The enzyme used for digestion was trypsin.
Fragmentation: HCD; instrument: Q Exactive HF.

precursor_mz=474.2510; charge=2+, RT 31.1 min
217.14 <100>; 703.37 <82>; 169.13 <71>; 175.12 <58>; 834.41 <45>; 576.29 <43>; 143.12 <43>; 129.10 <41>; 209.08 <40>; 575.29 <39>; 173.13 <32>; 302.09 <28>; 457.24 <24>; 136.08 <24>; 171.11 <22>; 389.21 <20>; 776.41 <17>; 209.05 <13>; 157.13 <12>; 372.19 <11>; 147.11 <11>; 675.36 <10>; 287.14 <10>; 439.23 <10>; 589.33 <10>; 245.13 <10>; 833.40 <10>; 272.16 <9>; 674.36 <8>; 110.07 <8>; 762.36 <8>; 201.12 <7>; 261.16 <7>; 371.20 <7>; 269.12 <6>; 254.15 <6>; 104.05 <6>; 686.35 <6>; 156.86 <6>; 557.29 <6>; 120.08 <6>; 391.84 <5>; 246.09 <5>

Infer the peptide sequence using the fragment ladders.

Charge 2+ and m/z 474.2510 put the neutral mass of the precursor at 946.487 Da.

The y ladder begins at 19.018 (water plus a proton) and is read from the C-terminus:
y1 147.11: +128.09 = K
y2 261.16: +114.05 = N
y3 389.21: +128.05 = Q
y5 589.33: +200.12 = a gap consistent with L/I + S, or T + V
y6 703.37: +114.04 = N
y7 834.41: +131.04 = M
Whole peptide (MH+) minus the last y ion: 113.08 = L/I

From these steps alone: LMN[gap 200.12]QNK. Leu and Ile weigh the same, so both are written L.

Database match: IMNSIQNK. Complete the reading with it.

200.12 = SI (calculated 200.116)
Its calculated mass is 946.491 Da, and the precursor gives 946.487.

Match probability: 0.99
Ions assigned: 147.11 is y1 +K, 261.16 is y2 +N, 389.21 is y3 +Q, 589.33 is y5 +SI, 703.37 is y6 +N, 834.41 is y7 +M, 245.13 is b2 +IM, 129.10 is y1-H2O, 371.20 is y3-H2O, 372.19 is y3-NH3, 686.35 is y6-NH3, 217.14 is a2, 104.05 is imm. M